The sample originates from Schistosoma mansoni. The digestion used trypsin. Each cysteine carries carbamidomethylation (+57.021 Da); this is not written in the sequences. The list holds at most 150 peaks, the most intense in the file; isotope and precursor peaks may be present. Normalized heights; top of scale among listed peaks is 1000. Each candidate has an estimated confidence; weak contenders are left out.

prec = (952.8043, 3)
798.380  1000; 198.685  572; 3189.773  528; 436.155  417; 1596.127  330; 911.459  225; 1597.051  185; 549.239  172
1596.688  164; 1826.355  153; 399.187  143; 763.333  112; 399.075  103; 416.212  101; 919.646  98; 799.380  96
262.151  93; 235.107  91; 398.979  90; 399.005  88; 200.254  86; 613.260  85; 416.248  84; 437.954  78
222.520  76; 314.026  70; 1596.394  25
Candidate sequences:
  (ac)-MDFILKPVISCAGDENLLPYFESR (0.60)
Assigned peaks: y2 (262.151) | b3 (436.155) | b4 (549.239) | y6 (798.380) | y6 iso1 (799.380) | y7 (911.459)